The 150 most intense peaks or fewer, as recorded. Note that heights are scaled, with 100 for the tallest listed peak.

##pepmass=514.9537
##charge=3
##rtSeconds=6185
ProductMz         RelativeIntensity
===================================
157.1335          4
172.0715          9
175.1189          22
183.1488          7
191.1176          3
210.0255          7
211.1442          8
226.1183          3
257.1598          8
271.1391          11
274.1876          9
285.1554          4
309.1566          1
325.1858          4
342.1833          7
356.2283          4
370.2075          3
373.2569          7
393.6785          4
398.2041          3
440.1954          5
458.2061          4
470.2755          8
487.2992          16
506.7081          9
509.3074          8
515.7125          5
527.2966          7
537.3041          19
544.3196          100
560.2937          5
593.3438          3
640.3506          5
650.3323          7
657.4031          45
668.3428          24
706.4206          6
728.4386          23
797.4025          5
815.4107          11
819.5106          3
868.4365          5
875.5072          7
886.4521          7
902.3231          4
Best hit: [-17.0265]-QSKPIMFALGNVVR (99%)
Elemental formula: C70H115N19O18S
Monoisotopic mass: 1541.8388 Da
Precursor error: +0.3 ppm
Matched intensity: 85%
Bonds covered: 9 of 13
Matched peaks:
* 544.3196 = y5
* 657.4031 = y6
* 668.3428 = b6
* 728.4386 = y7
* 175.1189 = y1
* 537.3041 = b5
* 487.2992 = y4
* 271.1391 = int. GNV
* 815.4107 = b7
* 274.1876 = y2
* 172.0715 = int. GN
* 509.3074 = a5
* 257.1598 = y2-17
* 211.1442 = int. PI
* 470.2755 = y4-17
* 886.4521 = b8
* 650.3323 = b6-18
* 342.1833 = int. PIM
* 373.2569 = y3
* 875.5072 = y8
* 183.1488 = int. PI-28
* 527.2966 = y5-17
* 640.3506 = a6
* 797.4025 = b7-18
* 868.4365 = b8-18
* 560.2937 = int. PIMFA
* 285.1554 = int. LGN
* 356.2283 = y3-17
* 370.2075 = int. GNVV
* 309.1566 = b3-18

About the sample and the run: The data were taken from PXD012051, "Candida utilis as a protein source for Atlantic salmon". The sample under study is from Salmo salar. Sample conditions: material: blood plasma. Proteolysis: trypsin. These spectra were measured on Q Exactive.